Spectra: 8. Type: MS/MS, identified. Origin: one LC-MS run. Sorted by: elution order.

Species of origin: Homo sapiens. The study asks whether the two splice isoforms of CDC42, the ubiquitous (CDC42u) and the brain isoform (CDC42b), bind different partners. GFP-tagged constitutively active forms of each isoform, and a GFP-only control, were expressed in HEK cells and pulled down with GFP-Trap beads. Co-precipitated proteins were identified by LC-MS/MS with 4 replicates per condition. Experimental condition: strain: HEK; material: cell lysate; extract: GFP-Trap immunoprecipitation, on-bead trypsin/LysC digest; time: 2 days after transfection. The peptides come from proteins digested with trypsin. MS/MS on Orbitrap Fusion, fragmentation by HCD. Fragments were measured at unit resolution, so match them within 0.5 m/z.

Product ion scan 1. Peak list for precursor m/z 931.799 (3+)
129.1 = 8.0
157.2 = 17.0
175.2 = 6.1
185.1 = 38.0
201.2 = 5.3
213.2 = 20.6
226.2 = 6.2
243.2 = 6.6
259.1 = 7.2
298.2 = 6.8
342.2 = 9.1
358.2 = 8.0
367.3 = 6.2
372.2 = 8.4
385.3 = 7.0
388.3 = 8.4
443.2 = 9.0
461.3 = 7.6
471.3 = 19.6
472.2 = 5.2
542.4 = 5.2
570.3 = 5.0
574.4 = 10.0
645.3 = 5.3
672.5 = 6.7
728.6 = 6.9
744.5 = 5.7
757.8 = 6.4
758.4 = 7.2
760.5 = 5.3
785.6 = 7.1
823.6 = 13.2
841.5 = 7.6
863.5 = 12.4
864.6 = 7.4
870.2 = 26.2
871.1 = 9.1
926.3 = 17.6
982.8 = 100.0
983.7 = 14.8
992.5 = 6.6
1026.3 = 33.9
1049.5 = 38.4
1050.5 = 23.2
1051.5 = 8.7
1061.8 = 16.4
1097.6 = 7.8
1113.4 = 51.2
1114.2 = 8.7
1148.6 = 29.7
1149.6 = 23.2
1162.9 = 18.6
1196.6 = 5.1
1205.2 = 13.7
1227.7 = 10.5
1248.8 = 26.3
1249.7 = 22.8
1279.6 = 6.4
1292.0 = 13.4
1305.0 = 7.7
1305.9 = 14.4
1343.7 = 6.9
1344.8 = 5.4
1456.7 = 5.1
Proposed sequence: ALLSLNKRPDYNEMVGECWLQSAR
Est. probability: 90%
Close rivals: none close
Protein's organism: Homo sapiens
Peak annotations:
| m/z | ion |
|---|---|
| 157.2 | a2+ or y1-H2O+ |
| 175.2 | y1+ |
| 185.1 | b2+ |
| 298.2 | b3+ |
| 367.3 | b4-H2O+ |
| 385.3 | b4+ |
| 443.2 | y4-H2O+ |
| 461.3 | y4+ |
| 574.4 | y5+ |
| 760.5 | y6+ |
| 823.6 | b14++ |
| 863.5 | y7+ |
| 864.6 | y7+ 13C |
| 992.5 | y8+ |
| 1049.5 | y9+ |
| 1050.5 | y9+ 13C |
| 1148.6 | y10+ |
| 1149.6 | y10+ 13C |
| 1205.2 | y20++ |
| 1248.8 | y21++ |
| 1279.6 | y11+ |

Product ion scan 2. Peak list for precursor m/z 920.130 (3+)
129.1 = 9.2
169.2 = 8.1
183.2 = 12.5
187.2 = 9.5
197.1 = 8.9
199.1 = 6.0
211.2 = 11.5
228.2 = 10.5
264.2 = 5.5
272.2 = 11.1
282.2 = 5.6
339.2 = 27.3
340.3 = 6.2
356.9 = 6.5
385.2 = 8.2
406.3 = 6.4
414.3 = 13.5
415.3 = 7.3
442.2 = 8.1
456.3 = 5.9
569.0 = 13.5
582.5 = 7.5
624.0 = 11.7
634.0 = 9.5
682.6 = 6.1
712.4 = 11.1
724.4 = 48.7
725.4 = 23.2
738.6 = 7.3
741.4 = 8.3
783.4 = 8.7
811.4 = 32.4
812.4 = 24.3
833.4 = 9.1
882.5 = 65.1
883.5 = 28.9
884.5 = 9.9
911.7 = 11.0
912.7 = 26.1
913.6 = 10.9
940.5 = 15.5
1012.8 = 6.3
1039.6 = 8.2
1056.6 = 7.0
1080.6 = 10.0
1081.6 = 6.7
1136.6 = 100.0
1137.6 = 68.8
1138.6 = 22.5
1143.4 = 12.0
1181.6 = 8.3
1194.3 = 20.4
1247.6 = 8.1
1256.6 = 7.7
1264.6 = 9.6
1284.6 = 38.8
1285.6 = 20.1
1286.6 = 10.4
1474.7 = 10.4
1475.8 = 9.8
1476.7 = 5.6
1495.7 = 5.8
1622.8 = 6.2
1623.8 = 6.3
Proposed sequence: RANNNAAVAPTTCPLQPVTDPFAFSR
Est. probability: 90%
Close rivals: none close
Protein's organism: Homo sapiens
Peak annotations:
| m/z | ion |
|---|---|
| 129.1 | a1+ |
| 211.2 | b2-NH3+ |
| 228.2 | b2+ |
| 356.9 | b7++ |
| 406.3 | b8++ |
| 456.3 | b4+ |
| 569.0 | y10++ |
| 634.0 | b13-H2O++ |
| 682.6 | b14-H2O++ |
| 712.4 | b7+ |
| 724.4 | y6+ |
| 725.4 | y6+ 13C |
| 783.4 | a8+ |
| 811.4 | b8+ |
| 882.5 | b9+ |
| 883.5 | b9+ 13C |
| 940.5 | y8+ |
| 1039.6 | y9+ |
| 1080.6 | b11+ |
| 1081.6 | b11+ 13C |
| 1136.6 | y10+ |
| 1137.6 | y10+ 13C |
| 1181.6 | b12+ |
| 1247.6 | y11-NH3+ |
| 1264.6 | y11+ |
| 1284.6 | b13+ |
| 1285.6 | b13+ 13C |
| 1474.7 | y13+ |
| 1475.8 | y13+ 13C |
| 1622.8 | b16+ |
| 1623.8 | b16+ 13C |

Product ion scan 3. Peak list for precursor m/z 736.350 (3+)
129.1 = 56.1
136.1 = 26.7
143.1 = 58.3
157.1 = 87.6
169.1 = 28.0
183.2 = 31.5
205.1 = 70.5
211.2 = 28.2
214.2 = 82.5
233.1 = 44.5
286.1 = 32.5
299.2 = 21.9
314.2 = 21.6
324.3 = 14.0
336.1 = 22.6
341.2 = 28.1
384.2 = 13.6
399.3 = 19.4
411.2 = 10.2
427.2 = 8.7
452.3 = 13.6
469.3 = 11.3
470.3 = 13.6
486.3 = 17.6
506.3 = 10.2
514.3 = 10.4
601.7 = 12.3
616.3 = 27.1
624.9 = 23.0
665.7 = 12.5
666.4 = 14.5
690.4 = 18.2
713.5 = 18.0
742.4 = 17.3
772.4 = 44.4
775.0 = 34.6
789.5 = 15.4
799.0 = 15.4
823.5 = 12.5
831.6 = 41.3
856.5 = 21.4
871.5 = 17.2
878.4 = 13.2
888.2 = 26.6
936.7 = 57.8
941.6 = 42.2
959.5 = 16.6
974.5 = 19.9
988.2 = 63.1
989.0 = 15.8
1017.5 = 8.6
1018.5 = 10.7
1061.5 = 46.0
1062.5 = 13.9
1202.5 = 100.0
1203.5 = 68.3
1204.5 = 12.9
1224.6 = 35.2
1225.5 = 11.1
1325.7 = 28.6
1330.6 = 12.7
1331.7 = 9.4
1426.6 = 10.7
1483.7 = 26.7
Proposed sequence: TMCPLLSMKPGEYSYFSPR
Est. probability: 90%
Close rivals: none close
Protein's organism: Homo sapiens
Peak annotations:
| m/z | ion |
|---|---|
| 136.1 | imm(Y) |
| 157.1 | y1-H2O+ |
| 205.1 | a2+ |
| 233.1 | b2+ |
| 336.1 | b3+ |
| 341.2 | y3-H2O+ |
| 506.3 | y4+ |
| 601.7 | y10++ |
| 624.9 | y16+++ |
| 665.7 | y11++ |
| 775.0 | y13++ |
| 831.6 | y14++ |
| 888.2 | y15++ |
| 936.7 | y16++ |
| 959.5 | b17-H2O++ |
| 988.2 | y17++ |
| 1202.5 | y10+ |
| 1203.5 | y10+ 13C |
| 1330.6 | y11+ |
| 1331.7 | y11+ 13C |

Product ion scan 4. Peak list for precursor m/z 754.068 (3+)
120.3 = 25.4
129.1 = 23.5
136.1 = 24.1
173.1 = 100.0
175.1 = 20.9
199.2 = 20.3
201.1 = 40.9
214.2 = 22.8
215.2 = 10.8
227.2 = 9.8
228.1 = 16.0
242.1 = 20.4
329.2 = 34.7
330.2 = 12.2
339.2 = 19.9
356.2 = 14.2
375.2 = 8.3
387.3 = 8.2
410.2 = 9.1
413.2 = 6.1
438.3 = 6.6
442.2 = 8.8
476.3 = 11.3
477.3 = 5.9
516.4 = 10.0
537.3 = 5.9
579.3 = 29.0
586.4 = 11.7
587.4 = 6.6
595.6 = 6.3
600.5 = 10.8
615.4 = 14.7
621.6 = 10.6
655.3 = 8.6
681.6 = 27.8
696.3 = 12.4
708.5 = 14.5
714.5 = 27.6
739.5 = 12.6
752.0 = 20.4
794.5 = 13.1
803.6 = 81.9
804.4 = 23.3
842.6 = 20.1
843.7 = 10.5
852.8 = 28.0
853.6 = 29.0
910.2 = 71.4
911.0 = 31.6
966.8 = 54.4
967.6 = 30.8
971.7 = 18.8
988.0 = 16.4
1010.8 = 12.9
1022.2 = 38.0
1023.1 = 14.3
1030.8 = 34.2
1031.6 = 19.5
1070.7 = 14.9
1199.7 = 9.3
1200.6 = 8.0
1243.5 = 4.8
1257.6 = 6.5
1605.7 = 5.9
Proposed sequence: TVQLNVCSSEEVEKVVEIVR
Est. probability: 90%
Close rivals: none close
Protein's organism: Homo sapiens
Peak annotations:
| m/z | ion |
|---|---|
| 173.1 | a2+ |
| 175.1 | y1+ |
| 201.1 | b2+ |
| 329.2 | b3+ |
| 387.3 | y3+ |
| 442.2 | b4+ |
| 516.4 | y4+ |
| 595.6 | b11++ |
| 600.5 | y10++ |
| 615.4 | y5+ |
| 655.3 | b6+ |
| 708.5 | y12++ |
| 714.5 | y6+ |
| 752.0 | y13++ |
| 794.5 | y14-H2O++ |
| 803.6 | y14++ |
| 842.6 | y7+ |
| 843.7 | y7+ 13C |
| 852.8 | y15++ |
| 910.2 | y16++ |
| 966.8 | y17++ |
| 971.7 | y8+ |
| 1030.8 | y18++ |
| 1070.7 | y9+ |
| 1199.7 | y10+ |
| 1200.6 | y10+ 13C |
| 1605.7 | y14+ |

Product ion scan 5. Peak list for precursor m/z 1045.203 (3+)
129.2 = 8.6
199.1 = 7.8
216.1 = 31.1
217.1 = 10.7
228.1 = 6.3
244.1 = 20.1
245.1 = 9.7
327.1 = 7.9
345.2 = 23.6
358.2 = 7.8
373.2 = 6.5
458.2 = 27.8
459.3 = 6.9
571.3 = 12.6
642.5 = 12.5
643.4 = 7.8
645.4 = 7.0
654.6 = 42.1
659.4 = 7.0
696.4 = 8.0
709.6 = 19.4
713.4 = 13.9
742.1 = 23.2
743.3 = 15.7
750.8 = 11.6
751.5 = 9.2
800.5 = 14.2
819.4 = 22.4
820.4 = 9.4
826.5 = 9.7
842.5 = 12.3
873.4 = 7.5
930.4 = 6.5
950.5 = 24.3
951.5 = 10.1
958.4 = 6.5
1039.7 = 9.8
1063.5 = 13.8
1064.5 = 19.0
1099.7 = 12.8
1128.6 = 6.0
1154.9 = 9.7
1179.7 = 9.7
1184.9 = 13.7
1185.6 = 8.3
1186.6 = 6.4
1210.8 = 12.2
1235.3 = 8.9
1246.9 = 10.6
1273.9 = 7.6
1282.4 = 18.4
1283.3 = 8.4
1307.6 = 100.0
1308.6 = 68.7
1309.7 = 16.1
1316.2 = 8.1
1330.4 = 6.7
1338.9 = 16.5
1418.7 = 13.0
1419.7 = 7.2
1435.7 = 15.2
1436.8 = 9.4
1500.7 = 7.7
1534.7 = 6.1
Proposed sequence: NTEILAALKENSSEVVQPFLMGCGTKEPK
Est. probability: 90%
Close rivals: none close
Protein's organism: Homo sapiens
Peak annotations:
| m/z | ion |
|---|---|
| 129.2 | y1-H2O+ |
| 199.1 | b2-NH3+ |
| 216.1 | b2+ |
| 244.1 | y2+ |
| 327.1 | b3-H2O+ |
| 345.2 | b3+ |
| 373.2 | y3+ |
| 458.2 | b4+ |
| 459.3 | b4+ 13C |
| 571.3 | b5+ |
| 654.6 | y12++ |
| 659.4 | y6+ |
| 696.4 | b7-NH3+ |
| 713.4 | b7+ |
| 742.1 | b14-H2O++ |
| 750.8 | b14++ |
| 800.5 | b15++ |
| 819.4 | y8+ |
| 820.4 | y8+ 13C |
| 826.5 | b8+ |
| 950.5 | y9+ |
| 951.5 | y9+ 13C |
| 1063.5 | y10+ |
| 1154.9 | y21++ |
| 1179.7 | b11-H2O+ |
| 1246.9 | y23++ |
| 1282.4 | y24++ |
| 1307.6 | y12+ |
| 1308.6 | y12+ 13C |
| 1338.9 | y25++ |
| 1418.7 | y13-NH3+ |
| 1419.7 | y13-NH3+ 13C |
| 1435.7 | y13+ |
| 1436.8 | y13+ 13C |
| 1500.7 | b14+ |
| 1534.7 | y14+ |

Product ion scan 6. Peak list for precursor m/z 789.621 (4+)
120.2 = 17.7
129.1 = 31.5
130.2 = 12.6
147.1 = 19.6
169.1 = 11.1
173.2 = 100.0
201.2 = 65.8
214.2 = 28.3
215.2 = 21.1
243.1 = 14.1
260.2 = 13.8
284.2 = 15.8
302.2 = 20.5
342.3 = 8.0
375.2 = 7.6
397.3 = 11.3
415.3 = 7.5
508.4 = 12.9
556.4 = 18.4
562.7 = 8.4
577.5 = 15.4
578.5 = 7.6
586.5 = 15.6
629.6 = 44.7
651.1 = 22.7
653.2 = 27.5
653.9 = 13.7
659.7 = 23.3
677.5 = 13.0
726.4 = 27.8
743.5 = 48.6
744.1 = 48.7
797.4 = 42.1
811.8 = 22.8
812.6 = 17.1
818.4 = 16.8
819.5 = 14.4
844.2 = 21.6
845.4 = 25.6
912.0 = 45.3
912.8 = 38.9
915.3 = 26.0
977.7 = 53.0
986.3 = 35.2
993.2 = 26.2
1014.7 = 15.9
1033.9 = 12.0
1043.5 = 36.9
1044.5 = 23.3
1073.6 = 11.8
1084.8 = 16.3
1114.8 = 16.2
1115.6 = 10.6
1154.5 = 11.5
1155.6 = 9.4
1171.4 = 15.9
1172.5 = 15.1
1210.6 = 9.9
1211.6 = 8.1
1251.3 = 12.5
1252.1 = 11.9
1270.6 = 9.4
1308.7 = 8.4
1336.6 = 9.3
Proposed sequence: TVVNKLFEFMHETHDGVQDMACDTFIK
Est. probability: 90%
Close rivals: none close
Protein's organism: Homo sapiens
Peak annotations:
| m/z | ion |
|---|---|
| 120.2 | imm(F) |
| 129.1 | y1-H2O+ |
| 147.1 | y1+ |
| 173.2 | a2+ |
| 201.2 | b2+ |
| 243.1 | y2-NH3+ |
| 260.2 | y2+ |
| 397.3 | b4-NH3+ |
| 508.4 | y4+ |
| 586.5 | y10++ |
| 629.6 | b16+++ |
| 726.4 | y6+ |
| 743.5 | b19+++ |
| 797.4 | y7+ |
| 845.4 | b22+++ |
| 986.3 | y25+++ |
| 993.2 | b17++ |
| 1043.5 | y9+ |
| 1044.5 | y9+ 13C |
| 1114.8 | b19++ |
| 1154.5 | y10-NH3+ |
| 1155.6 | y10-NH3+ 13C |
| 1171.4 | y10+ |
| 1251.3 | y21++ |
| 1270.6 | y11+ |

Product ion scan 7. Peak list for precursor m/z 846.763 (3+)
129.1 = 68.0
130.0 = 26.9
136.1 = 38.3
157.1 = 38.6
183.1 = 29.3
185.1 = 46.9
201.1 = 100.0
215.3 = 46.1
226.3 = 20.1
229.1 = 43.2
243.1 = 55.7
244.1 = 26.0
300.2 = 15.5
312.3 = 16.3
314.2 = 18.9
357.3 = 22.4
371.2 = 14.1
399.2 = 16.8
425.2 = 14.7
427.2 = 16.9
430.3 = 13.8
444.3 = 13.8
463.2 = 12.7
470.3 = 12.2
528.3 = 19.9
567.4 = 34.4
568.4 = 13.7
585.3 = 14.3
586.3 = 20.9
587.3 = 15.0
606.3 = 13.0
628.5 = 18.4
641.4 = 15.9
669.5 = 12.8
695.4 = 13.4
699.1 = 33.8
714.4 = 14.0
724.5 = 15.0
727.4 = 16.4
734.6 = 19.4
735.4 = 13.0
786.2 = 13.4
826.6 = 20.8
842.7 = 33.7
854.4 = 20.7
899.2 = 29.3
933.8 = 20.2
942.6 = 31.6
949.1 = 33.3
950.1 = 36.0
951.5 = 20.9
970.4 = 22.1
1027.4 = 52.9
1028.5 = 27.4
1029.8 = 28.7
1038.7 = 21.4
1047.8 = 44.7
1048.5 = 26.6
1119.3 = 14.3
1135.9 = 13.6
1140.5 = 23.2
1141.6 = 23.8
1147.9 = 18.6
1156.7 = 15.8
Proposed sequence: DITDPLSLNTCTDEGHVVLASPLK
Est. probability: 90%
Close rivals: none close
Protein's organism: Homo sapiens
Peak annotations:
| m/z | ion |
|---|---|
| 129.1 | y1-H2O+ |
| 201.1 | a2+ |
| 229.1 | b2+ |
| 357.3 | y3+ |
| 427.2 | b4-H2O+ or y4-NH3+ |
| 444.3 | y4+ |
| 628.5 | y6+ |
| 695.4 | b13++ |
| 699.1 | y20+++ |
| 727.4 | y7+ |
| 826.6 | y8+ |
| 842.7 | y16++ |
| 899.2 | y17++ |
| 942.6 | y18++ |
| 951.5 | b9-H2O+ |
| 1047.8 | y20++ |
| 1140.5 | b22++ |

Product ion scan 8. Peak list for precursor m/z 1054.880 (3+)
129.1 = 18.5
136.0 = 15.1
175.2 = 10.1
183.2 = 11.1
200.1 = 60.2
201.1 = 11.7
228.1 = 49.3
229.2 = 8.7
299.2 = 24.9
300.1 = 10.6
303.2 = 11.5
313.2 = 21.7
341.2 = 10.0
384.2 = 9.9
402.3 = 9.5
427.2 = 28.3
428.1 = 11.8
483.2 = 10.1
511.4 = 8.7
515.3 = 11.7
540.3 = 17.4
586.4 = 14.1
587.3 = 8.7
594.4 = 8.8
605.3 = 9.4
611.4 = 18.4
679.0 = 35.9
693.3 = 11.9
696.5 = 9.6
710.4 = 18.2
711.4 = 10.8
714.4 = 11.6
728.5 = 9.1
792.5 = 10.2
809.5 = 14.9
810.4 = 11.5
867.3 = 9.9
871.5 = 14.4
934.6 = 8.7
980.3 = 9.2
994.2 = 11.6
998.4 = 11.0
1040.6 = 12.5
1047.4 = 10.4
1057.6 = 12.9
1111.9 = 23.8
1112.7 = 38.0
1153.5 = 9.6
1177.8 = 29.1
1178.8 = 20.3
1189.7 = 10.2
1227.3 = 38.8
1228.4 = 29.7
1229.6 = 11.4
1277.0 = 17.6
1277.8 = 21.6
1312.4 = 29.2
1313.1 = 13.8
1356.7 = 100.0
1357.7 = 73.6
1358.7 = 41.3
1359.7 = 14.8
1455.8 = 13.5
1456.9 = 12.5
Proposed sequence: NIAQIAVVMGSCTAGGAYVPAMADENIIVRK
Est. probability: 90%
Close rivals: none close
Protein's organism: Homo sapiens
Peak annotations:
| m/z | ion |
|---|---|
| 129.1 | y1-H2O+ |
| 136.0 | imm(Y) |
| 200.1 | a2+ |
| 228.1 | b2+ |
| 299.2 | b3+ |
| 303.2 | y2+ |
| 402.3 | y3+ |
| 427.2 | b4+ |
| 515.3 | y4+ |
| 540.3 | b5+ |
| 611.4 | b6+ |
| 679.0 | y12++ |
| 710.4 | b7+ |
| 711.4 | b7+ 13C |
| 728.5 | b16-H2O++ or y13++ |
| 792.5 | b8-NH3+ |
| 809.5 | b8+ |
| 871.5 | y7+ |
| 1057.6 | y9+ |
| 1177.8 | y23++ |
| 1227.3 | y24++ |
| 1277.0 | y25++ |
| 1312.4 | y26++ |
| 1356.7 | y12+ |
| 1357.7 | y12+ 13C |
| 1455.8 | y13+ |
| 1456.9 | y13+ 13C |